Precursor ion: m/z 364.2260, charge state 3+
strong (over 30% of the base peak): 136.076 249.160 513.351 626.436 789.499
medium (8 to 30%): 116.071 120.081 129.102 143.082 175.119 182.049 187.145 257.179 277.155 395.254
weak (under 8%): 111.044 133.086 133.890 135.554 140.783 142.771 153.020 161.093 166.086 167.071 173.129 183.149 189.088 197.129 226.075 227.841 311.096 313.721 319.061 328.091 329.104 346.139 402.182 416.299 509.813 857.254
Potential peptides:
* STIYLPLKR: very high, 99%
Precursor mass error: +1.4 ppm
Matched intensity: 64%
Backbone bonds with an ion: 6 of 8
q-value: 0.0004
Species: Homo sapiens
Peak assignments: 175.12 y1 +R | 416.30 y3 +LK | 513.35 y4 +P | 257.18 y4^2 | 626.44 y5 +L | 313.72 y5^2 | 789.50 y6 +Y | 395.25 y6^2 | 189.09 b2 +ST | 161.09 a2 | 249.16 int. IY-CO | 277.16 int. IY | 136.08 immonium Y

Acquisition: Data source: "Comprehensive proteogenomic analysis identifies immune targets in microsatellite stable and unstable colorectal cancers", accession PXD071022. Species: Homo sapiens. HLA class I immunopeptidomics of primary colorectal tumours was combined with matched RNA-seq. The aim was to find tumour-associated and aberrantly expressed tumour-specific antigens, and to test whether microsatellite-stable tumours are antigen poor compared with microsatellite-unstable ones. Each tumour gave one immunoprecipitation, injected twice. Recorded for this sample: material: primary tumor tissue (colon); clinical group: colorectal adenocarcinoma; extract: HLA class I peptides (W6/32 immunoprecipitation). The peptides were not produced by a protease digestion step. Mass spectrometer: Orbitrap Ascend.